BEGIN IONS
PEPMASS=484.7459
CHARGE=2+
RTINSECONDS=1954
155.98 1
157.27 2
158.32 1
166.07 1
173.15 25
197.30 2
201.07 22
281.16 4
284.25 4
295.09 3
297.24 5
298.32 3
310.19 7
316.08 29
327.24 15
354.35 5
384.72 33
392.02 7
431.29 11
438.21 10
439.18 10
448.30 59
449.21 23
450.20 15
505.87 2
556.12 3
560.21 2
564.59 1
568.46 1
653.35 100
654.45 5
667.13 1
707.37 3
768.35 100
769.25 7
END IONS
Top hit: SLDPFFSR
Match probability: 99%
Chemical formula: C45H65N11O13
Precursor mass error: +0.9 ppm
Bond coverage: 5 of 7
Precursor neutral mass: 967.477 Da
Cleavage: one end was not made by the enzyme
Assignments:
a2+	173.15
b2+	201.07
b3+	316.08
y5++	327.24
y6++	384.72
y4+	556.12
b5+	560.21
y5+	653.35
y5+ isotope	654.45
b6+	707.37
y6+	768.35
y6+ isotope	769.25

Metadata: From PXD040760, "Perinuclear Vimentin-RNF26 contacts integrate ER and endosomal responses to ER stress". This one is from Homo sapiens. Sample conditions: material: gel band from GST pull-down; extract: in-gel tryptic digest of silver-stained SDS-PAGE band. The digest was prepared with trypsin. Run on LTQ FT Ultra, fragmented with CID. Expect fragment mass errors of up to 0.5 m/z.